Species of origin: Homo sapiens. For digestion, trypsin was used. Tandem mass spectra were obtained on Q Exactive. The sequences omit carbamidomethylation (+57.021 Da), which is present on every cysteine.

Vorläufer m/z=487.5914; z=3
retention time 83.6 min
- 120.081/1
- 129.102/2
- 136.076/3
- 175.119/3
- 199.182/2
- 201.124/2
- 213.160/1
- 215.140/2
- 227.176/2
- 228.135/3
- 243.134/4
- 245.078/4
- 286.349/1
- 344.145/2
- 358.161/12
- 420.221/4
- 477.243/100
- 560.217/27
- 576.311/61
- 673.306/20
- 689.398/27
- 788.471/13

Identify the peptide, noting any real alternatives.
SDIDEIVLVGGSTR
Confidence in the match: 0.98

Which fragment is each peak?
477.243: y5, 576.311: y6, 689.398: y7, 560.217: b5, 673.306: b6, 788.471: y8, 358.161: internal IDE, 245.078: internal DE, 243.134: internal EI, 420.221: y4, 175.119: y1, 344.145: internal DID, 215.140: internal EI-CO, 213.160: internal IV